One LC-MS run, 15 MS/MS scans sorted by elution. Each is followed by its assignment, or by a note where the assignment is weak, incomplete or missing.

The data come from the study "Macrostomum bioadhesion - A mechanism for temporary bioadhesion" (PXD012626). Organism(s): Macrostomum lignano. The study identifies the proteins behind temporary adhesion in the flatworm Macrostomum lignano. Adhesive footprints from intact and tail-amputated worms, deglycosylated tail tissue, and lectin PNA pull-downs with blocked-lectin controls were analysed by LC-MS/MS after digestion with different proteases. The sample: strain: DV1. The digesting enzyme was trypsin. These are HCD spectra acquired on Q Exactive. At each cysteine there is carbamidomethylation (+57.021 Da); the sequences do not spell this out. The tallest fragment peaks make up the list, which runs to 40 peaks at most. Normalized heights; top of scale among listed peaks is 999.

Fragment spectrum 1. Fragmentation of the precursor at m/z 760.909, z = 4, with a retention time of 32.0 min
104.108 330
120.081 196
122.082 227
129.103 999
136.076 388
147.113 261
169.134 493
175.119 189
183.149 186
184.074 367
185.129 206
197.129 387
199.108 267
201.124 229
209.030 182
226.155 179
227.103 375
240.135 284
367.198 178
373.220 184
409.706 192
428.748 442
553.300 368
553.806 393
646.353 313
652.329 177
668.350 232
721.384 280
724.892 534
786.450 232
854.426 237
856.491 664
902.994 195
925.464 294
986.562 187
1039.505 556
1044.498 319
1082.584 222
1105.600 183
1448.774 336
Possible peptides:
1. KPEPEATTANPVVEKPPTAPEPIANNVTK picked at isotope +1 | high
Calculated monoisotopic mass: 3038.5924 Da
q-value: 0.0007
Annotated peaks: 129.103: y1-H2O; 147.113: y1; 226.155: b2; 367.198: internal PPTA; 428.748: y8 2+; 646.353: y6; 652.329: b6; 724.892: y14 2+; 854.426: b8; 856.491: y8; 902.994: y17 2+; 925.464: b9; 1039.505: b10; 1082.584: y10; 1448.774: y14

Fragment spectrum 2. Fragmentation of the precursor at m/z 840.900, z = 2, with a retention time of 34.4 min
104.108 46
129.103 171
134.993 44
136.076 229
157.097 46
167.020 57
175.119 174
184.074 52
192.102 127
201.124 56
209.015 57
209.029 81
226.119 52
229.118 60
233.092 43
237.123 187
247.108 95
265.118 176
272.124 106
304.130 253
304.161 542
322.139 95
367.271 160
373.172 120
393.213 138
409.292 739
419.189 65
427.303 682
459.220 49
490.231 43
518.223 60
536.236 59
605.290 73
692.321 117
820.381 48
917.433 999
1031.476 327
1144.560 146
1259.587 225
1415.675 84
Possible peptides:
1. YTGVDLNPQSSVDER picked at isotope +1 | very high
Calculated monoisotopic mass: 1678.7798 Da
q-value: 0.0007
Annotated peaks: 129.103: internal GV-CO; 136.076: imm. Y; 157.097: internal GV; 175.119: y1; 201.124: internal DL-CO; 226.119: internal PQ; 229.118: internal DL; 237.123: a2; 247.108: b2-H2O; 265.118: b2; 272.124: internal GVD; 304.130: b3-H2O; 304.161: y2; 322.139: b3; 373.172: internal TGVD; 419.189: y3; 459.220: y8 2+; 518.223: b5-H2O; 536.236: b5; 605.290: y5; 692.321: y6; 820.381: y7; 917.433: y8; 1031.476: y9; 1144.560: y10; 1259.587: y11; 1415.675: y13

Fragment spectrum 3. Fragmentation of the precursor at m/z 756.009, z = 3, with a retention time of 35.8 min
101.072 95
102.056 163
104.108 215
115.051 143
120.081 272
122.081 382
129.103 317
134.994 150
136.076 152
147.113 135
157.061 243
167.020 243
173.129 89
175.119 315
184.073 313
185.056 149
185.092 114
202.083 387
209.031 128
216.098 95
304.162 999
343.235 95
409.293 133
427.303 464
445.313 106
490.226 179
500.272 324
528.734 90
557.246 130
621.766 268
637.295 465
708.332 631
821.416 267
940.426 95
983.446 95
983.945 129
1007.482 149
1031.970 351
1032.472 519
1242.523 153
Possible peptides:
1. SNPSLDRDENEGEIAFADER picked at isotope +2 | high
Calculated monoisotopic mass: 2262.9989 Da
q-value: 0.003
Annotated peaks: 102.056: imm. E; 120.081: imm. F; 175.119: y1; 184.073: b2-H2O; 185.056: b2-NH3; 185.092: internal PS; 202.083: b2; 304.162: y2; 490.226: y4; 637.295: y5; 708.332: y6; 821.416: y7; 983.446: y17 2+; 983.945: y17 2+ M+1; 1007.482: y9; 1031.970: y18 2+; 1032.472: y18 2+ M+1

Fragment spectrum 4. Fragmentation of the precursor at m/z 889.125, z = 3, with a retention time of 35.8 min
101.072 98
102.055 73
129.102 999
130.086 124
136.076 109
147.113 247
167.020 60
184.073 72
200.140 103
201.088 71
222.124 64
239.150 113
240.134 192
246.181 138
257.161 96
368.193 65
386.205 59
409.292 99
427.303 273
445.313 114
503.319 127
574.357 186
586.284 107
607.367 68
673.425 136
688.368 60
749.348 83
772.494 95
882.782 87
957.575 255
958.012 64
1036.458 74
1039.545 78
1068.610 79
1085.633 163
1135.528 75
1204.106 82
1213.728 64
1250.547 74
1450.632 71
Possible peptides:
1. KQEAEYGTEVDEAKQGQVVAGSLVK picked at isotope +2 | very high
Calculated monoisotopic mass: 2662.3450 Da
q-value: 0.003
Annotated peaks: 101.072: imm. Q; 102.055: imm. E; 129.102: y1-H2O; 130.086: y1-NH3; 136.076: imm. Y; 147.113: y1; 200.140: internal AK; 201.088: internal EA; 239.150: b2-H2O; 240.134: b2-NH3; 246.181: y2; 257.161: b2; 368.193: b3-H2O; 386.205: b3; 503.319: y5; 574.357: y6; 586.284: b5; 607.367: y12 2+; 673.425: y7; 749.348: b6; 772.494: y8; 882.782: prec-NH3 3+; 957.575: y10; 958.012: y19 2+; 1036.458: b9; 1039.545: y20 2+; 1068.610: y11-NH3; 1085.633: y11; 1135.528: b10; 1204.106: y23 2+; 1213.728: y12; 1250.547: b11; 1450.632: b13

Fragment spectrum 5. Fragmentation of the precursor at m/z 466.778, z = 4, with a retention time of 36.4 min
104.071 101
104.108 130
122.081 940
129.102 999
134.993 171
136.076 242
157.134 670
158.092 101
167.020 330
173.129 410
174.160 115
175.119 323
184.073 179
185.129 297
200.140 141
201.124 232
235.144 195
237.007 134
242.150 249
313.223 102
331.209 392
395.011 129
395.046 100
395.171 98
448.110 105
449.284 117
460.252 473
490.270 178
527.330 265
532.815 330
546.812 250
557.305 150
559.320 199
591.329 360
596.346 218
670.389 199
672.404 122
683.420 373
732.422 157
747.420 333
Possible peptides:
1. SLAKPDRPNIVLVEGVR picked at isotope +1 | very high
Calculated monoisotopic mass: 1862.0738 Da
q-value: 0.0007
Annotated peaks: 158.092: y1-NH3; 173.129: a2; 175.119: y1; 201.124: b2; 313.223: internal LAK; 331.209: y3; 460.252: y4; 490.270: b9 2+; 546.812: b10 2+; 559.320: y5; 596.346: b11 2+; 672.404: y6; 732.422: y13 2+

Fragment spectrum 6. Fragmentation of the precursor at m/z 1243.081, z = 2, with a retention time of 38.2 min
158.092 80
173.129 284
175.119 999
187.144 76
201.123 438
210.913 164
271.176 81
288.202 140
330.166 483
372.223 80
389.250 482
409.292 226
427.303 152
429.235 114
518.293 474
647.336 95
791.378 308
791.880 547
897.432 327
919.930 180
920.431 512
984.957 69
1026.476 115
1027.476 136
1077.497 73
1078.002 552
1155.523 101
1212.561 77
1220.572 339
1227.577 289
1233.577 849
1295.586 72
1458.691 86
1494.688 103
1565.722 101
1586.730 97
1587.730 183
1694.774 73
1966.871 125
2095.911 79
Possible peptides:
1. SLEVSEQEAAQREESYEETIR picked at isotope +2 | moderate
2. SLEVSEQEAAQ(+0.98)REESYEETIR picked at isotope +1 | very low
3. SLEVSEQ(+0.98)EAAQREESYEETIR picked at isotope +1 | very low
Deamidation and a 13C precursor both add about 1 Da.
Annotated peaks for the first candidate: 158.092: y1-NH3; 173.129: a2; 175.119: y1; 201.123: b2; 271.176: y2-NH3; 288.202: y2; 330.166: b3; 372.223: y3-NH3; 389.250: y3; 429.235: b4; 518.293: y4; 647.336: y5; 791.378: y13 2+; 791.880: y13 2+ M+1; 897.432: y7; 919.930: y15 2+; 920.431: y15 2+ M+1; 1026.476: y8; 1027.476: y8 M+1; 1077.497: y18 2+; 1078.002: y18 2+ M+1; 1155.523: y9; 1233.577: prec-NH3 2+; 1586.730: b14; 1587.730: b14 M+1

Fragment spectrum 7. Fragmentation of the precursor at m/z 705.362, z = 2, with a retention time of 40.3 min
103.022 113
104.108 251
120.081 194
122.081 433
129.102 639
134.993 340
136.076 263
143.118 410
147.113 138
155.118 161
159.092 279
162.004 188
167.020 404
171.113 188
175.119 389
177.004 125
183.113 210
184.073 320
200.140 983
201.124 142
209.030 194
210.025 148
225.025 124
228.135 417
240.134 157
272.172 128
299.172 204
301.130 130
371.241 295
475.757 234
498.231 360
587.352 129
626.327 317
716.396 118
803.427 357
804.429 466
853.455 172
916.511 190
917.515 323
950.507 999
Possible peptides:
1. GLSSM(+15.99)LSEAEIVR picked at isotope +2 | high
Calculated monoisotopic mass: 1406.7075 Da
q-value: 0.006
Annotated peaks: 143.118: a2; 171.113: b2; 175.119: y1; 240.134: b3-H2O; 587.352: y5; 716.396: y6; 803.427: y7; 804.429: y7 M+1; 916.511: y8; 917.515: y8 M+1

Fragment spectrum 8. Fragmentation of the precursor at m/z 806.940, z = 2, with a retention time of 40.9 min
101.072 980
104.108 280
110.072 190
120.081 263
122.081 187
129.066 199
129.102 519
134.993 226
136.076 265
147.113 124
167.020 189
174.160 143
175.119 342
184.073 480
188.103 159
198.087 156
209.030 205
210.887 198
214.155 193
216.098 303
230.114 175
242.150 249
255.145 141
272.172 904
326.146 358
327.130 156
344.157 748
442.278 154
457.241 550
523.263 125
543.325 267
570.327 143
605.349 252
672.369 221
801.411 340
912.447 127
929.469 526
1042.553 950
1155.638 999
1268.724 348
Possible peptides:
1. NTQIILQEETGIPR picked at isotope +1 | very high
Calculated monoisotopic mass: 1610.8628 Da
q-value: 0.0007
Annotated peaks: 101.072: imm. Q; 175.119: y1; 188.103: a2; 198.087: b2-H2O; 214.155: internal QI-CO; 216.098: b2; 230.114: internal TQ; 242.150: internal QI; 255.145: y2-NH3; 272.172: y2; 326.146: b3-H2O; 327.130: b3-NH3; 344.157: b3; 442.278: y4; 457.241: b4; 543.325: y5; 570.327: b5; 672.369: y6; 801.411: y7; 912.447: y8-NH3; 929.469: y8; 1042.553: y9; 1155.638: y10; 1268.724: y11

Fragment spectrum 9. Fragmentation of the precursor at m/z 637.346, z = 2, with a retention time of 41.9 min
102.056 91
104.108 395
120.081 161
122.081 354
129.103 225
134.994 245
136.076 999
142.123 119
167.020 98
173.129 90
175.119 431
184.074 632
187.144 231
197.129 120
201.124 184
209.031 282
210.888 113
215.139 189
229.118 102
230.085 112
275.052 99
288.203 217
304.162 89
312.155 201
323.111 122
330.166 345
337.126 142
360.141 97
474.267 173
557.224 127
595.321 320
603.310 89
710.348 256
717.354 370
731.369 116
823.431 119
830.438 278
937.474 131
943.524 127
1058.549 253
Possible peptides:
1. LTDLLNEGIER picked at isotope +1 | very high
Calculated monoisotopic mass: 1271.6721 Da
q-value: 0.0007
Annotated peaks: 102.056: imm. E; 175.119: y1; 187.144: a2; 197.129: b2-H2O; 215.139: b2; 304.162: y2; 312.155: b3-H2O; 330.166: b3; 474.267: y4; 603.310: y5; 717.354: y6; 830.438: y7; 943.524: y8; 1058.549: y9

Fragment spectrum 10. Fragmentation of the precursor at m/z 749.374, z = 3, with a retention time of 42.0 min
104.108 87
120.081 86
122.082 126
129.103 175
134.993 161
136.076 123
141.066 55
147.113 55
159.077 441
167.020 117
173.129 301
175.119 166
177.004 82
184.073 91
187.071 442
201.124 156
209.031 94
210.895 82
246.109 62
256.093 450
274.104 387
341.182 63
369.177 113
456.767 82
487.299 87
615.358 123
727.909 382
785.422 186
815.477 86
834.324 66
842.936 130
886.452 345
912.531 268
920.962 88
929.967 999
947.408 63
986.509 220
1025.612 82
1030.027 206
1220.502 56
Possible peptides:
1. DASLSSDDTGRDLPSIQALQR picked at isotope +1 | very high
Calculated monoisotopic mass: 2244.0982 Da
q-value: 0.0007
Annotated peaks: 159.077: a2; 173.129: internal SL-CO; 175.119: y1; 187.071: b2; 201.124: internal SL; 246.109: a3; 256.093: b3-H2O; 274.104: b3; 369.177: b4-H2O; 456.767: y8 2+; 487.299: y4; 615.358: y5; 727.909: y13 2+; 785.422: y14 2+; 815.477: y7; 842.936: y15 2+; 886.452: y16 2+; 912.531: y8; 920.962: y17-H2O 2+; 929.967: y17 2+; 986.509: y18 2+; 1025.612: y9; 1030.027: y19 2+; 1220.502: b12

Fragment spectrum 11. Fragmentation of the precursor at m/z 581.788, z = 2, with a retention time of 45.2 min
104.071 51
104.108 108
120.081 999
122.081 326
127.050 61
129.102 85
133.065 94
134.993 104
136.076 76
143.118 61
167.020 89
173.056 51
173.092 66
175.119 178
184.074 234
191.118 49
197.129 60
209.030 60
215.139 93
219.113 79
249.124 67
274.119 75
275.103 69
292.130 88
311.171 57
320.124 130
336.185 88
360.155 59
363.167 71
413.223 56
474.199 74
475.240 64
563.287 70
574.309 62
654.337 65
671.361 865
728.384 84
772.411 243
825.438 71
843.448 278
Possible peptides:
1. N(+0.98)GFATPVNWR | very high
Calculated monoisotopic mass: 1161.5567 Da
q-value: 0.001
Annotated peaks: 120.081: imm. F; 173.056: b2; 173.092: internal AT; 175.119: y1; 191.118: internal FA-CO; 197.129: internal PV; 219.113: internal FA; 292.130: a3; 311.171: internal PVN; 320.124: b3; 336.185: y5 2+; 413.223: y7-H2O 2+; 474.199: b5-H2O; 475.240: y3; 574.309: y4; 654.337: y5-NH3; 671.361: y5; 772.411: y6; 825.438: y7-H2O; 843.448: y7

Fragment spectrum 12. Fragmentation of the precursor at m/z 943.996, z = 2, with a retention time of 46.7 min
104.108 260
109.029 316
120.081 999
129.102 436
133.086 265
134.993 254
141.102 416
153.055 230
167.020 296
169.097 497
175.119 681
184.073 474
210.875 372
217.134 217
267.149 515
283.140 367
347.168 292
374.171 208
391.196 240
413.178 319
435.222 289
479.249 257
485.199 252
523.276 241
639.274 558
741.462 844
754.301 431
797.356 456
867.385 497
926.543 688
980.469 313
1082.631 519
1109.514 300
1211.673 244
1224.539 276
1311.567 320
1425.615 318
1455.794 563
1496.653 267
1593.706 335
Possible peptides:
1. GGAGTSPFEGVGQPAALTLR picked at isotope +1 | high
Calculated monoisotopic mass: 1884.9694 Da
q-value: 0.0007
Annotated peaks: 120.081: imm. F; 175.119: y1; 283.140: internal GQP; 374.171: internal PFE; 413.178: b6-H2O; 741.462: y7; 926.543: y9; 1082.631: y11; 1211.673: y12; 1455.794: y14

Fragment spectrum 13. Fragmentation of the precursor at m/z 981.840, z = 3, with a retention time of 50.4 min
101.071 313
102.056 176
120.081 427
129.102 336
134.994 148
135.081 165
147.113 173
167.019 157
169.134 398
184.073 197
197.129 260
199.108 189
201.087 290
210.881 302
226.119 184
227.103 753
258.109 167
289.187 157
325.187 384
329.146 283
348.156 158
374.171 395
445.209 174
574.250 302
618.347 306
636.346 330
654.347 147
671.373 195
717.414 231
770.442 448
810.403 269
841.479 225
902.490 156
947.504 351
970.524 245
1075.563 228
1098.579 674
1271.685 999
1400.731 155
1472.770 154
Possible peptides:
1. KTAEQLVAEQPEFAEPVQTEVSELAAK picked at isotope +1 | very high
Calculated monoisotopic mass: 2941.4920 Da
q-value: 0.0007
Annotated peaks: 101.071: imm. Q; 102.056: imm. E; 120.081: imm. F; 129.102: y1-H2O; 147.113: y1; 169.134: internal PV-CO; 197.129: internal PV; 199.108: internal PE-CO; 201.087: internal AE; 226.119: internal QP; 227.103: internal PE; 258.109: internal EQ; 289.187: y3; 325.187: internal PVQ; 329.146: internal AEQ; 348.156: internal EFA; 374.171: internal PEF; 445.209: internal PEFA; 574.250: internal PEFAE; 618.347: y6; 636.346: y12 2+; 654.347: b6-NH3; 671.373: b6; 717.414: y7; 770.442: b7; 841.479: b8; 947.504: y9; 970.524: b9; 1075.563: y10; 1098.579: b10; 1271.685: y12; 1400.731: y13

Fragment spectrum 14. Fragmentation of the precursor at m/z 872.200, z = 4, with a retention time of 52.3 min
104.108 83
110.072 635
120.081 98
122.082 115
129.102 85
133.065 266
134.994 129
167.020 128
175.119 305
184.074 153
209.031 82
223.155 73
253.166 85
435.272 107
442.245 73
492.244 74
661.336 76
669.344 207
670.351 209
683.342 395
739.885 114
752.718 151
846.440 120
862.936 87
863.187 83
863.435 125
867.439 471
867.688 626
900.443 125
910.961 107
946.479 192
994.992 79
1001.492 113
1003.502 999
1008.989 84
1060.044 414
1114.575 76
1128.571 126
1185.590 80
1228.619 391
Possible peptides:
1. LRGDLDTETLNHINAENSAQSLREELEFLR picked at isotope +2 | high
Calculated monoisotopic mass: 3482.7390 Da
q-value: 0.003
Annotated peaks: 110.072: imm. H; 120.081: imm. F; 175.119: y1; 253.166: b2-NH3; 435.272: y3; 442.245: b4; 492.244: b9-H2O 2+; 669.344: y17 3+; 670.351: b6; 683.342: b12 2+; 739.885: b13 2+; 752.718: y19 3+; 846.440: y14 2+; 867.439: prec-NH3 4+; 867.688: prec-NH3 4+ M+1; 900.443: b8; 910.961: y15 2+; 946.479: y16 2+; 994.992: y17-NH3 2+; 1001.492: b9; 1003.502: y17 2+; 1060.044: y18 2+; 1114.575: b10; 1128.571: y19 2+; 1185.590: y20 2+; 1228.619: b11

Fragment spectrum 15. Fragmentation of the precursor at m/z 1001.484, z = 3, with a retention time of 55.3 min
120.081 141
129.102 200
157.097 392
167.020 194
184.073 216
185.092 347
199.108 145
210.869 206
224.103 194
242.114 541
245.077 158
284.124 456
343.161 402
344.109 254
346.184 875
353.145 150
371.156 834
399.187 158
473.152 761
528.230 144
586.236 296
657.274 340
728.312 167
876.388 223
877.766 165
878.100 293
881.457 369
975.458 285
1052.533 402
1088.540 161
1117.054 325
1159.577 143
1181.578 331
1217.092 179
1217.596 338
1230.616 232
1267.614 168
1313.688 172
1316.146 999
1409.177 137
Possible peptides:
1. SPGEPTAEEVGADFVSLTWQRPVSDGGGR picked at isotope +1 | high
Calculated monoisotopic mass: 3000.4213 Da
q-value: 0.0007
Annotated peaks: 120.081: imm. F; 157.097: a2; 185.092: b2; 199.108: internal PT; 224.103: b3-H2O; 242.114: b3; 284.124: internal PGE; 343.161: a4; 346.184: y4; 353.145: b4-H2O; 371.156: b4; 399.187: internal EPTA; 528.230: internal PTAEE; 881.457: y16 2+; 1052.533: y20 2+; 1117.054: y21 2+; 1181.578: y22 2+; 1217.092: y23 2+; 1217.596: y23 2+ M+1; 1267.614: y24 2+; 1316.146: y25 2+; 1409.177: y27 2+